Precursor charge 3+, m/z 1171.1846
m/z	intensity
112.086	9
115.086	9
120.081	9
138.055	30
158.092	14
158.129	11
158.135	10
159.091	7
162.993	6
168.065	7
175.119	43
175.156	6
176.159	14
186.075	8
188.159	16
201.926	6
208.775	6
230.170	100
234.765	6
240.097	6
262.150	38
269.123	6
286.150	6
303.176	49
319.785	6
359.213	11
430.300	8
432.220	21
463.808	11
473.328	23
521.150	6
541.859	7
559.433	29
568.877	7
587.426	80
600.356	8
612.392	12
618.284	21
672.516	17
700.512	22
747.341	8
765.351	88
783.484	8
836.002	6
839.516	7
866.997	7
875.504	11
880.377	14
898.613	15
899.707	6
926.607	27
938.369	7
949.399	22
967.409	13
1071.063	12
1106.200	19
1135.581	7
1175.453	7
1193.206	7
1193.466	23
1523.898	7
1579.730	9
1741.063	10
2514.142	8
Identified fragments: {"230.170": "intact tag", "765.351": "y6", "587.426": "b1", "303.176": "y2", "175.119": "y1", "559.433": "a1", "926.607": "b4", "1193.466": "y10-H3PO4", "949.399": "y8-H3PO4", "700.512": "b2", "618.284": "y5", "432.220": "y3", "672.516": "a2", "898.613": "a4", "880.377": "y7", "158.092": "y1-NH3", "612.392": "b7++", "463.808": "b4++", "875.504": "b11-H3PO4++", "120.081": "F immonium", "112.086": "R-NH3 immonium", "783.484": "b9++", "747.341": "y6-H2O", "159.091": "W immonium", "568.877": "b6++", "286.150": "y2-NH3"}
Peptide candidates:
* (+229.16)-K(+229.16)LPEPLSWRS(+79.97)DEEDEDS(+79.97)DFGEEQR (98%)
PTMs: a TMT 6/10/11-plex tag on the N-terminus, a TMT 6/10/11-plex tag on K1, phosphorylation on S10 and phosphorylation on S17 | Precursor error: +1.4 ppm | Explained intensity: 64% | From protein: Glycerol-3-phosphate acyltransferase 1, mitochondrial (GPAM, Q9HCL2) | Protein positions: 679-702 | Organism: Homo sapiens | Precursor neutral mass: 3510.532 Da | Order not fixed by the main ion series: P3-E4, P5-L6, W8-R9, S10-S17, G20-E21

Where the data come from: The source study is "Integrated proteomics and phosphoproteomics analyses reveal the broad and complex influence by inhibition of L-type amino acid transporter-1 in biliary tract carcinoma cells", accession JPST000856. Sampled organism(s): Homo sapiens. Recorded for this sample: strain: KKU-100; material: biliary tract cancer cells; extract: IMAC phosphopeptide enrichment. Digestion of the proteins employed trypsin. Acquisition instrument: Q Exactive.